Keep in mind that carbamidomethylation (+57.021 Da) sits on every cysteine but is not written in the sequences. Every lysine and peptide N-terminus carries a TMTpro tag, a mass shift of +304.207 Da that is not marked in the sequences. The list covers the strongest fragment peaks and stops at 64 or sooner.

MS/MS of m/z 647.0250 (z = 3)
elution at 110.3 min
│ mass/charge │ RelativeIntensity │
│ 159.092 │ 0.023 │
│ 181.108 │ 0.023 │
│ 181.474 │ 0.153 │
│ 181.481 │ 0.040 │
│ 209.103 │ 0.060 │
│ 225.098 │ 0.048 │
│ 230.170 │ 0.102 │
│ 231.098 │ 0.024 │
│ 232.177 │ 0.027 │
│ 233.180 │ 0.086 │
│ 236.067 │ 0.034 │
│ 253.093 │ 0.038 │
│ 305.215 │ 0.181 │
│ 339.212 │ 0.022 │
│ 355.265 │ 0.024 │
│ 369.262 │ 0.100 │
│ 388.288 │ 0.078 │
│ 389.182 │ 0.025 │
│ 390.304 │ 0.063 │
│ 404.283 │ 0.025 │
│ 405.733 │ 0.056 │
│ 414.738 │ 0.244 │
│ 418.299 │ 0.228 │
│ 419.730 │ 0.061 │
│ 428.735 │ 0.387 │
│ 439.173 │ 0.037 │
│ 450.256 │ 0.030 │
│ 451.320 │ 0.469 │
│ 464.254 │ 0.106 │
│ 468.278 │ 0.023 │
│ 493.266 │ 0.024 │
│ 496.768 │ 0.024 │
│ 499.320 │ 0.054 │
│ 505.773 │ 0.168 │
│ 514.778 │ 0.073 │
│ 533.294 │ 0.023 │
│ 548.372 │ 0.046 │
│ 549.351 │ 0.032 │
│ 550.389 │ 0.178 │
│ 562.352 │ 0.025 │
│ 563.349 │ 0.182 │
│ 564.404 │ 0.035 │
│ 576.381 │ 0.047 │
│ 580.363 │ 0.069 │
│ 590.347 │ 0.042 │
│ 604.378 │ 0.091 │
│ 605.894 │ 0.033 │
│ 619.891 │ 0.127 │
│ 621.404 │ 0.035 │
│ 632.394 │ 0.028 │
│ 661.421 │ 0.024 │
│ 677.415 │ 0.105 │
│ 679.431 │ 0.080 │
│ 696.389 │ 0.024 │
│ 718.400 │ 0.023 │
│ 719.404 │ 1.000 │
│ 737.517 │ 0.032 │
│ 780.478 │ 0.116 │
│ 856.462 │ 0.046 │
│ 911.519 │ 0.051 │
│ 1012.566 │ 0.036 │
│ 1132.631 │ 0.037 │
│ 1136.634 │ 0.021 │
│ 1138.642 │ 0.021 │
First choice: LWDHATMTEVK
Match confidence: secure
PTMs: only the fixed ones | Molecular formula: C75[13C]14H141N17[15N]4O24S | Monoisotopic mass: 1938.0530 Da | Precursor mass error: +0.1 ppm | Intensity explained: 63% | Measured neutral mass: 1938.053 Da
Assignments: 719.404 (b_3), 451.320 (y_1), 428.735 (b_4^2+), 418.299 (b_1), 305.215 (tag ion), 550.389 (y_2), 505.773 (b_6-H2O^2+), 780.478 (y_4), 464.254 (b_5^2+), 604.378 (b_2), 679.431 (y_3), 514.778 (b_6^2+), 390.304 (a_1), 419.730 (b_4-H2O^2+), 209.103 (int HA), 911.519 (y_5), 225.098 (int DH-CO), 576.381 (a_2), 856.462 (b_4), 253.093 (int DH), 439.173 (int WDH), 1012.566 (y_6), 231.098 (int TE), 661.421 (y_3-H2O), 159.092 (imm(W)), 181.108 (int HA-CO)

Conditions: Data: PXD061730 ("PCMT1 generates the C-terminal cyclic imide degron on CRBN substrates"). Species in the dataset: Homo sapiens and Mus musculus. The sample: run type: fraction series; material: hippocampus; tmt channels: wild type and Crbn knockout mice (4 each); fraction: 14. Digestion: trypsin. Instrument = Orbitrap Eclipse; fragmentation = HCD.